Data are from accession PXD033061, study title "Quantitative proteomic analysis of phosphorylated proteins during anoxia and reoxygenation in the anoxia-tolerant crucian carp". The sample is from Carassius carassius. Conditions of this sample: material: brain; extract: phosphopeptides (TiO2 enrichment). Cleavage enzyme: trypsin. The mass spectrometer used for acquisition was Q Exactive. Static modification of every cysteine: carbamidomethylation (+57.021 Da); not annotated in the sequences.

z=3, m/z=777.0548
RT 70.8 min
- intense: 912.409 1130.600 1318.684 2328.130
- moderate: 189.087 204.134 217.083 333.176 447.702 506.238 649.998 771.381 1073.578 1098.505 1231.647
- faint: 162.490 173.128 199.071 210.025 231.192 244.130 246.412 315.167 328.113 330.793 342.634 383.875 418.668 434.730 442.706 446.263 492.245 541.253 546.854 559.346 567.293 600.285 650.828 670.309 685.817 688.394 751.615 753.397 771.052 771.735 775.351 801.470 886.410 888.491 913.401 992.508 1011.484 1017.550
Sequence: DTEDKVSHVSTGGGASLELLEGK
Reliability: firm, 99%
Molecular formula: C97H161N27O39 | Mass error: -0.8 ppm | Explained intensity: 68% | Bond coverage: 16 of 22 | Specificity: one end was not made by the enzyme | Order taken from the database: D1-T2, D4-S7, G22-K23
Annotation:
1318.684: y14
912.409: b8
1130.600: y12
1098.505: b10
1073.578: y11
1231.647: y13
771.381: precursor-NH3+++
204.134: y2
506.238: b9++
217.083: b2
189.087: a2
333.176: y3
447.702: b8-H2O++
775.351: b7
888.491: y8
688.394: y6
559.346: y5
1011.484: b9
446.263: y4
992.508: y20++
199.071: b2-H2O
801.470: y7
685.817: b14++
670.309: b6-H2O
771.052: precursor-H2O+++
600.285: b11++
650.828: y14-H2O++
328.113: b3-H2O
315.167: y3-H2O
541.253: b10-NH3++
244.130: internal-DK